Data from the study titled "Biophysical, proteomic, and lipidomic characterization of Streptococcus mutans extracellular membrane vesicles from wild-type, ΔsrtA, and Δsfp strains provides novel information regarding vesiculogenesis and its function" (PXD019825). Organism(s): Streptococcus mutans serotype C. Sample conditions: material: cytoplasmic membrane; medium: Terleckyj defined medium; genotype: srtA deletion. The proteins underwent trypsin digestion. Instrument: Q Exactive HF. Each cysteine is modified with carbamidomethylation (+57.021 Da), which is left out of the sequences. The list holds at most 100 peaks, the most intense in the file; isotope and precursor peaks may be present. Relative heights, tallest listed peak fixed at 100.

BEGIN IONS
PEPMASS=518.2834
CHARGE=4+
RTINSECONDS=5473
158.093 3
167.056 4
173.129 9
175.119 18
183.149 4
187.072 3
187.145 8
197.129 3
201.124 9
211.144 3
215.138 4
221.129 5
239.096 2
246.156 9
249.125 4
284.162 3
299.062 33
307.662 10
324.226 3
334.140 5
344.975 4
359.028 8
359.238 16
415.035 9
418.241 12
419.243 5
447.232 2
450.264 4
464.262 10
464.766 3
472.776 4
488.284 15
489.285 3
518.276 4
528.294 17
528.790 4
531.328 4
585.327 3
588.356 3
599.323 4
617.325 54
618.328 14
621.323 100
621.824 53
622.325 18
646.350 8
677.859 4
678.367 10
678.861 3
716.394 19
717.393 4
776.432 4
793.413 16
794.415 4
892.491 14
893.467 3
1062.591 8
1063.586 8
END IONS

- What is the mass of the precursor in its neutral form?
  Applying (m/z − 1.00728) × 4 yields 2069.104 Da.

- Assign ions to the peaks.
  [(175.119, "y1 +R"), (246.156, "y2 +A"), (359.238, "y3 +I"), (488.284, "y4 +E"), (617.325, "y5 +E"), (716.394, "y6 +V"), (307.662, "b4^2"), (464.262, "b7^2 +ISI"), (528.294, "b8^2 +Q"), (621.323, "b10^2 +AD"), (677.859, "b11^2 +L"), (158.093, "y1-17"), (173.129, "int(IS-28)"), (187.072, "int(AD)"), (201.124, "int(IS)"), (464.766, "b7^2 M+1"), (489.285, "y4 M+1"), (618.328, "y5 M+1"), (621.824, "b10^2 M+1"), (622.325, "b10^2 M+2"), (717.393, "y6 M+1")]

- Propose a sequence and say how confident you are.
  {"RRWDISIQADLVEEIAR": 0.99}

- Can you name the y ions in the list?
  y1, y2, y3, y4, y5 and y6.

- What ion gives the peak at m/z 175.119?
  m/z 175.119 is identified as y1, representing the last residue (R), charge 1+.

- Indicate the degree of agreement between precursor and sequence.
  Referenced to the computed m/z of 518.2827, the error is +1.3 ppm.

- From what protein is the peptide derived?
  Phenylalanine--tRNA ligase beta subunit (pheT, Q8CWX2), residues 456 to 472.